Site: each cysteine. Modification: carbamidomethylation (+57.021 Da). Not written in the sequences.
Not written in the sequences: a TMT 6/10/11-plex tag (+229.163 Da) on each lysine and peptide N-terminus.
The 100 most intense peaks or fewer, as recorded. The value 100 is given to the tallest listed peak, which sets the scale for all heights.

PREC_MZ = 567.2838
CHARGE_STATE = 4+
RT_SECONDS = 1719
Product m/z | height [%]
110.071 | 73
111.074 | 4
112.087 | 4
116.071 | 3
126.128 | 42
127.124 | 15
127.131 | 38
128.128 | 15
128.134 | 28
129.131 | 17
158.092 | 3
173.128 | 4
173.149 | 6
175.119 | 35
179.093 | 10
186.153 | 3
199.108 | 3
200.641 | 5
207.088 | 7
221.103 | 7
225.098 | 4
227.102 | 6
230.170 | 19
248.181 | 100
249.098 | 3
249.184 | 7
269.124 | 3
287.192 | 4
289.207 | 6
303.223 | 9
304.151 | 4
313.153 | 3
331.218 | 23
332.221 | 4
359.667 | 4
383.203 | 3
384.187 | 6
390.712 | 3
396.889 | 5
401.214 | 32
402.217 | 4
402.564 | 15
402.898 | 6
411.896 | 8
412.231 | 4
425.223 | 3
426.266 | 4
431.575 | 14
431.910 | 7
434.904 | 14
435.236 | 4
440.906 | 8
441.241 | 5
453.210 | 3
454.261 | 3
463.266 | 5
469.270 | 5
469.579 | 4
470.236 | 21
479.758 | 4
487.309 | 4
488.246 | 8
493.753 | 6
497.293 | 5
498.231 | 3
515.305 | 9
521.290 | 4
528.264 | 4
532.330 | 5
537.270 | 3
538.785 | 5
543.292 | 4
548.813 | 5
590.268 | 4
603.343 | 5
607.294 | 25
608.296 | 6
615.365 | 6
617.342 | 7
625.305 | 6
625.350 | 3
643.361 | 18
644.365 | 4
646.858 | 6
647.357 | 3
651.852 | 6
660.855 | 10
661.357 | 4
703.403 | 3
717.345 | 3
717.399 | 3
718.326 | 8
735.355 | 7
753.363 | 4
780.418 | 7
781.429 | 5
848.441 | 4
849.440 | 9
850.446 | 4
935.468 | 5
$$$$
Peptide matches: {"EEYQTAYRFLEEM(ox)RR": "90%"}
Calculated monoisotopic mass: 2265.1051 Da
Precursor mass error: +0.4 ppm
Bond coverage: 5 of 14
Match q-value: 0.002
Protein: Intraflagellar transport protein 140 homolog (IFT140, Q96RY7)
Measured neutral mass: 2265.106 Da
Order not fixed by the main ion series: E1-E2, Y3-F9, L10-E11, E12-M13
Peak labels:
112.09  imm R-17
126.13  reporter
127.12  reporter
127.13  reporter
128.13  reporter
128.13  reporter
129.13  reporter
158.09  y1-17
175.12  y1
230.17  whole tag
304.15  y4^2
331.22  y2
332.22  y2 M+1
359.67  y5-18^2
425.22  y6^2
470.24  b2-18
488.25  b2
590.27  y4-17
607.29  y4
608.30  y4 M+1
718.33  y5-18
735.36  y11-18^2
849.44  y6
850.45  y6 M+1

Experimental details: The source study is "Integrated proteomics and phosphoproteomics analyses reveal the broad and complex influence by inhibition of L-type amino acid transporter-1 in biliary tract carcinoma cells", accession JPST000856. Taxonomy: Homo sapiens. Experimental condition: strain: HuCCT1; material: biliary tract cancer cells; extract: IMAC phosphopeptide enrichment. enzyme=trypsin. Acquisition instrument: Q Exactive.